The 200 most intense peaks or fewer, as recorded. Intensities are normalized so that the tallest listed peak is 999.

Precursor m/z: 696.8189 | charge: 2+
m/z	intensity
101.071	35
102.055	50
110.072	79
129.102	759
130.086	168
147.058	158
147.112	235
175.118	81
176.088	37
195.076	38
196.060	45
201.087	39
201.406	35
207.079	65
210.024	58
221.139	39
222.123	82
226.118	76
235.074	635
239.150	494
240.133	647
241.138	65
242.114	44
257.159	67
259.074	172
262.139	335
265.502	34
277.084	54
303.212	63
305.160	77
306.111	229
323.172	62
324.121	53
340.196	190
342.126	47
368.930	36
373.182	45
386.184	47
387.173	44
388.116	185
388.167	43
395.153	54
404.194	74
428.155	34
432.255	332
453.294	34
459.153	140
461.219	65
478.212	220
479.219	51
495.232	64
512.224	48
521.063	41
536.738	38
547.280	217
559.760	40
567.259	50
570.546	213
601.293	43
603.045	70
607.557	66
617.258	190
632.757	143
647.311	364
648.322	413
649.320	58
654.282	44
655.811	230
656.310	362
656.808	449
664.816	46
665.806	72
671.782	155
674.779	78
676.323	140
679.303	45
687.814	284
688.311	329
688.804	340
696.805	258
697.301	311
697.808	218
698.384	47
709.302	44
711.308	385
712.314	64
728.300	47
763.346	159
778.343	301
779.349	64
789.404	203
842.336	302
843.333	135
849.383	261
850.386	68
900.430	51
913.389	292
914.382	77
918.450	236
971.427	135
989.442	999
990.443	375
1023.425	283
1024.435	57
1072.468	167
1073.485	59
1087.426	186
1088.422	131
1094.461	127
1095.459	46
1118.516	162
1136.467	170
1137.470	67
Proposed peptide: QKM[Oxidation]PEDGLSEDK (confidence 0.99)
Mods: oxidation on M3
Formula: C56H93N15O24S
Intensity explained: 38%
Bond coverage: 7 of 11
Protein: Caldesmon 1 (Cald1, E9QA15)
Position in protein: 596-607
Protein's organism: Mus musculus
Precursor neutral mass: 1391.623 Da
What each peak is:
* 989.442 = y9
* 129.102 = y1-H2O
* 240.133 = b2-NH3
* 239.150 = b2-H2O
* 648.322 = y6
* 990.443 = y9 isotope
* 262.139 = y2
* 688.311 = p-NH3^2
* 687.814 = p-H2O^2
* 147.112 = y1
* 478.212 = y4
* 340.196 = b3-CH4SO
* 1136.467 = y10
* 130.086 = y1-NH3
* 763.346 = y7
* 971.427 = y9-H2O
* 404.194 = b3
* 1137.470 = y10 isotope
* 257.159 = b2
* 241.138 = b2-NH3 isotope
* 495.232 = y9^2
* 649.320 = y6 isotope
* 324.121 = internal-PED-H2O
* 479.219 = y4 isotope
* 102.055 = imm E
* 342.126 = internal-PED
* 386.184 = b3-H2O
* 728.300 = b6-NH3
* 664.816 = p-CH4SO^2
* 387.173 = b3-NH3
* 101.071 = a1
Further peaks fit a co-eluting peptide: EM[Oxidation]EAELEDERK, 2+, precursor 697.81. Ions: b2 277.084, y2 303.212, y3 432.255, y4 547.280, y5 676.323, y6 789.404, y7 918.450

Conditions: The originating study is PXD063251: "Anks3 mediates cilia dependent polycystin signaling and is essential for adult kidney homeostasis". Source species: Mus musculus. Experimental condition: strain: Pkd1 flox/flox; Pax8rtTA; TetOCre; material: primary kidney cell culture; extract: anti-Anks3 immunoprecipitate, 75 kDa gel band. Digestion enzyme: trypsin. The measurements were made on Q Exactive Plus.